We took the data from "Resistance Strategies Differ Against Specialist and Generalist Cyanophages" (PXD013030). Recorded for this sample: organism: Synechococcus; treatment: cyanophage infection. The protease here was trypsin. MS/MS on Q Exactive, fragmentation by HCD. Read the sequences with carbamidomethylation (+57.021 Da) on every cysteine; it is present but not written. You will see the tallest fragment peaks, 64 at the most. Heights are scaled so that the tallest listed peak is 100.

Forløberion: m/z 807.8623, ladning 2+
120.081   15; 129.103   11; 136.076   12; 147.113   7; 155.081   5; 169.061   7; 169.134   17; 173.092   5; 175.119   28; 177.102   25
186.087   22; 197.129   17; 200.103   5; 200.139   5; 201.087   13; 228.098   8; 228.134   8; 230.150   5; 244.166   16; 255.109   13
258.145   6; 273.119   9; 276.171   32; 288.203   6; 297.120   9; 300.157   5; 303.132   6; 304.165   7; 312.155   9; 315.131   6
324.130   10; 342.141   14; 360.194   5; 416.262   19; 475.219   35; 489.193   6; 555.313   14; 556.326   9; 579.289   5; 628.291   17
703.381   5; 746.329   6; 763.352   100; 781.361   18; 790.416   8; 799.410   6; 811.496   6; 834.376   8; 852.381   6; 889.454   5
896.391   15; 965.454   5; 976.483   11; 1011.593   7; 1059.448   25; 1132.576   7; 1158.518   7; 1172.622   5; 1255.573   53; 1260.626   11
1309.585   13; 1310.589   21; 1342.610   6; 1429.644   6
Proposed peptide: ANSSPVYDW(+15.99)FQER
ID confidence: 90%
Other candidates: none
Mods: oxidation on W9
Formula: C72H99N19O24
Calculated mass: 1613.7110 Da
Error: -0.6 ppm
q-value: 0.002
Precursor neutral mass: 1613.710 Da
Residues whose order the peaks leave open: A1-N2, F10-Q11
Annotated peaks: 175.119 y1 | 304.165 y2 | 579.289 y4 | 781.361 y5 | 896.391 y6 | 1059.448 y7 | 1158.518 y8 | 1255.573 y9 | 628.291 y9++ | 1342.610 y10 | 1429.644 y11 | 186.087 b2 | 273.119 b3 | 763.352 y5-H2O | 169.061 b2-NH3 | 255.109 b3-H2O | 342.141 b4-H2O | 169.134 PV-CO internal | 197.129 PV internal | 360.194 PVY internal | 475.219 PVYD internal | 120.081 imm. F | 136.076 imm. Y